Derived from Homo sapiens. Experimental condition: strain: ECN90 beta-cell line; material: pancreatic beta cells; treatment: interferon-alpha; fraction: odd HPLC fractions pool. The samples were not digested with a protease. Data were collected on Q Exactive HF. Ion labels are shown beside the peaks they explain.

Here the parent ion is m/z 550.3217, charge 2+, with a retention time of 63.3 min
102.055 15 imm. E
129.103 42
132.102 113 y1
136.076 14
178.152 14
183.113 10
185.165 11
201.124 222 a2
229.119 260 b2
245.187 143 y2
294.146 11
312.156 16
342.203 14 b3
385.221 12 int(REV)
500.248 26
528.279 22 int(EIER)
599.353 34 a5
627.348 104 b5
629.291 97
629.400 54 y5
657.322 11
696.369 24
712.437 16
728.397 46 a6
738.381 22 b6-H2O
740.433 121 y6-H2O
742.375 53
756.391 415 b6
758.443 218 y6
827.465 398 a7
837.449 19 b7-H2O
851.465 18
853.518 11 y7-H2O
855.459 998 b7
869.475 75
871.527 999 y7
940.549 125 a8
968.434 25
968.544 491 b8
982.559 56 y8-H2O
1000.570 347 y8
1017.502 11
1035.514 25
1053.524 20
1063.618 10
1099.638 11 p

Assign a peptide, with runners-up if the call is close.
1) VEIEREVLL | very strong

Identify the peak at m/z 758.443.
It is y6 at m/z 758.443: the last 6 residues (EREVLL), charge 1+.

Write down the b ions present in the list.
b2, b3, b5, b6, b7 and b8.

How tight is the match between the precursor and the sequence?
Calculation gives m/z 550.3215, hence an error of +0.3 ppm.

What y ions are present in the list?
y1, y2, y5, y6, y7 and y8.